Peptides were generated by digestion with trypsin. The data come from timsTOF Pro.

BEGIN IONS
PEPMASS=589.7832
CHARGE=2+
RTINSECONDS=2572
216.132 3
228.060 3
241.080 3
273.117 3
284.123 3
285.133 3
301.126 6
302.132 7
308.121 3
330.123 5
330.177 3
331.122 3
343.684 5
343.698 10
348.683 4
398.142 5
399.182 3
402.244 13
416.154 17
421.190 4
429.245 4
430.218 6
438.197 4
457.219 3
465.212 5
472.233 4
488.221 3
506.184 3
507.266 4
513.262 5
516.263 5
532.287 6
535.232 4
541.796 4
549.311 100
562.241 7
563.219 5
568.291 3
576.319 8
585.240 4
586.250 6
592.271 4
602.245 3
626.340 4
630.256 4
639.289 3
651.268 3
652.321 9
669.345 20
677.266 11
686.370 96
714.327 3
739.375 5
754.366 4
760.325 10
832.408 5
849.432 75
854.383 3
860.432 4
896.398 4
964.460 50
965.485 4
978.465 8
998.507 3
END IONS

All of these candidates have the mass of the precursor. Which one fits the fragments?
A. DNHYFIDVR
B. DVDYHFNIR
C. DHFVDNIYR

B = DVDYHFNIR. The b and y ions that match come to 1 for A, 5 for B and 1 for C.

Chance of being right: 0.99
Peaks accounted for: 285.133 (int(HF)), 301.126 (int(YH)), 302.132 (a3+), 402.244 (y3+), 416.154 (int(DYH)), 532.287 (y4-NH3+), 549.311 (y4+), 562.241 (int(YHFN)), 563.219 (int(DYHF)), 669.345 (y5-NH3+), 686.370 (y5+), 832.408 (y6-NH3+), 849.432 (y6+), 964.460 (y7+)